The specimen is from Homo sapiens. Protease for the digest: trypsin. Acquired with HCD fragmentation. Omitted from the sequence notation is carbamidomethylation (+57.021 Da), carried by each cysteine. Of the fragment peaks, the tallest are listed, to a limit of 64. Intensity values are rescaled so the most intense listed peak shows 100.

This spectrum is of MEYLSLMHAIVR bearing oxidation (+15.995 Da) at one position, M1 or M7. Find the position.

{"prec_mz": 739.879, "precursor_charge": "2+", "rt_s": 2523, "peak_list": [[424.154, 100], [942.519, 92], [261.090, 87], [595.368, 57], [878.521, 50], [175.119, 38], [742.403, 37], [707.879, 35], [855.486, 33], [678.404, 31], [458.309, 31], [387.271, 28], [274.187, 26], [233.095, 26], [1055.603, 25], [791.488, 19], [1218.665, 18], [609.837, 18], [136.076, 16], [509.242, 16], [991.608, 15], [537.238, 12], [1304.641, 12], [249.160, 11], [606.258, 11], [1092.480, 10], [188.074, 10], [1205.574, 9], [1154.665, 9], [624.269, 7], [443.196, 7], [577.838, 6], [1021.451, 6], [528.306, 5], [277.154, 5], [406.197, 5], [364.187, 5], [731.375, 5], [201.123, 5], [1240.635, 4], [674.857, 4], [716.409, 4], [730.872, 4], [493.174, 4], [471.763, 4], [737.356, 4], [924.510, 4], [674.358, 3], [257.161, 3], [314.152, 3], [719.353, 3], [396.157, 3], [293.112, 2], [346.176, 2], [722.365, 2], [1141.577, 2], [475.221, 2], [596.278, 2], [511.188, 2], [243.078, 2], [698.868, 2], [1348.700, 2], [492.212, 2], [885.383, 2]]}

The modified residue is M7: MEYLSLM(ox)HAIVR. With the modification on M7 there is a fit to b2 at 261.090, b3 at 424.154 and y8 at 942.519; with it on M1 there is not.

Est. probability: 99%
Fragment ions: {"136.076": "imm Y", "175.119": "y1", "201.123": "internal LS", "233.095": "a2", "243.078": "b2-H2O", "249.160": "internal YL-CO", "257.161": "y2-NH3", "261.090": "b2", "274.187": "y2", "277.154": "internal YL", "293.112": "internal EY", "346.176": "internal YLS-H2O", "364.187": "internal YLS", "387.271": "y3", "396.157": "a3", "406.197": "internal EYL", "424.154": "b3", "458.309": "y4", "471.763": "y8^2", "509.242": "a4", "528.306": "y9^2", "537.238": "b4", "577.838": "y10-CH4SO^2", "595.368": "y5", "596.278": "a5", "606.258": "b5-H2O", "609.837": "y10^2", "624.269": "b5", "674.358": "y11^2", "674.857": "y11^2+i", "678.404": "y6-CH4SO", "707.879": "parent-CH4SO^2", "730.872": "parent-H2O^2", "731.375": "parent-H2O^2+i", "737.356": "b6", "742.403": "y6", "791.488": "y7-CH4SO", "855.486": "y7", "878.521": "y8-CH4SO", "924.510": "y8-H2O", "942.519": "y8", "991.608": "y9-CH4SO", "1021.451": "b8", "1055.603": "y9", "1092.480": "b9", "1141.577": "b10-CH4SO", "1154.665": "y10-CH4SO", "1205.574": "b10", "1218.665": "y10", "1240.635": "b11-CH4SO", "1304.641": "b11"}